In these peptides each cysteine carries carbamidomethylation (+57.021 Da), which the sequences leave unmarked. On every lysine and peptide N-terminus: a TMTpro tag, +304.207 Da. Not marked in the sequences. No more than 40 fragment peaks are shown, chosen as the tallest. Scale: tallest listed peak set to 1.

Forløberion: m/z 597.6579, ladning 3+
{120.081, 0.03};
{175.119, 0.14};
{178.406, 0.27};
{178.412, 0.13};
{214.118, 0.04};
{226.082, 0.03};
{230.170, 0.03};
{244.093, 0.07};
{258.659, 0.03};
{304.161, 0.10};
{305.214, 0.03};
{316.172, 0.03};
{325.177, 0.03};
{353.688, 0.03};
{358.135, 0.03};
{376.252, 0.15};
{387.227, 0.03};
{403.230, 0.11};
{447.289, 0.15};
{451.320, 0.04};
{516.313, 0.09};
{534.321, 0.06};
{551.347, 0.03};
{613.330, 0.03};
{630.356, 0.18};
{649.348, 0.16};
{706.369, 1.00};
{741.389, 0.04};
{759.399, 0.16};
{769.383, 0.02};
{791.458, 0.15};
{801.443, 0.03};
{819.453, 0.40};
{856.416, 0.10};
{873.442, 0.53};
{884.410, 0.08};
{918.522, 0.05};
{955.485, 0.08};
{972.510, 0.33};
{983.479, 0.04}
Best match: AASDGIVNENLVER
Estimated probability: 99%
Mods: only the fixed ones | Formula: C69[13C]7H128N20[15N]2O27 | Calculated mass: 1789.9495 Da | Error: +1.3 ppm | Intensity explained: 84% | Bond coverage: 13 of 13 | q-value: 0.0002 | Cleavage: one end was not made by the enzyme
Peak labels:
{120.081, 0.03} (n/a);
{175.119, 0.14} (y1);
{178.406, 0.27} (n/a);
{178.412, 0.13} (n/a);
{214.118, 0.04} (internal VN);
{226.082, 0.03} (internal NE-H2O);
{230.170, 0.03} (n/a);
{244.093, 0.07} (internal NE);
{258.659, 0.03} (y4^2);
{304.161, 0.10} (y2);
{305.214, 0.03} (tag ion);
{316.172, 0.03} (n/a);
{325.177, 0.03} (n/a);
{353.688, 0.03} (n/a);
{358.135, 0.03} (internal NEN);
{376.252, 0.15} (b1);
{387.227, 0.03} (n/a);
{403.230, 0.11} (y3);
{447.289, 0.15} (b2);
{451.320, 0.04} (n/a);
{516.313, 0.09} (y4);
{534.321, 0.06} (b3);
{551.347, 0.03} (n/a);
{613.330, 0.03} (y5-NH3);
{630.356, 0.18} (y5);
{649.348, 0.16} (b4);
{706.369, 1.00} (b5);
{741.389, 0.04} (y6-H2O);
{759.399, 0.16} (y6);
{769.383, 0.02} (n/a);
{791.458, 0.15} (a6);
{801.443, 0.03} (b6-H2O);
{819.453, 0.40} (b6);
{856.416, 0.10} (y7-NH3);
{873.442, 0.53} (y7);
{884.410, 0.08} (n/a);
{918.522, 0.05} (b7);
{955.485, 0.08} (y8-NH3);
{972.510, 0.33} (y8);
{983.479, 0.04} (n/a)

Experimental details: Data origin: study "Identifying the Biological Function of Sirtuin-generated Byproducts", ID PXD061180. In terms of species, the sample is from Homo sapiens. Conditions of this sample: strain: HCT116; material: cell lysate; extract: soluble fraction after 48-58 °C heat gradient; multiplexed treatments: water control, O-acetyl-ADP-ribose, ADP-ribose, nicotinamide, NAD, AMP (1 mM each). Peptides were produced with trypsin as the protease. Tandem mass spectra were obtained on Orbitrap Fusion Lumos by means of HCD fragmentation.